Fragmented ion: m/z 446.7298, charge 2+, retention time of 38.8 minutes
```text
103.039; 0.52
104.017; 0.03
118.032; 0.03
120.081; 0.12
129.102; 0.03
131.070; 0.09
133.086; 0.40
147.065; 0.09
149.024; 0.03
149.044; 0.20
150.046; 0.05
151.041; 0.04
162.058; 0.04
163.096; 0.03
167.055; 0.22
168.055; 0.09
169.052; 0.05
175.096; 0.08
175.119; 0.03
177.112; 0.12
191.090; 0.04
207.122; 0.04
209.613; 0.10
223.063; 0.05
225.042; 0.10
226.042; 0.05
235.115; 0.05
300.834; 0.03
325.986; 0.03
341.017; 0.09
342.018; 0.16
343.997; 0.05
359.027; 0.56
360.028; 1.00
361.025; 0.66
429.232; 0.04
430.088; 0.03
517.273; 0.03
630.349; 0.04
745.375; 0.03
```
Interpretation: FDIDNLR
Probability: 90%
Chemical formula: C39H61N11O13
Calculated mass: 891.4450 Da
Mass error: +0.0 ppm
Matched intensity: 5%
Backbone bonds with an ion: 4 of 6
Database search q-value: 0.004
Precursor neutral mass: 891.445 Da
Annotation: 175.12 = y1, 517.27 = y4, 630.35 = y5, 745.38 = y6, 120.08 = immonium F

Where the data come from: The digest was prepared with trypsin. Instrument of acquisition: Q Exactive HF.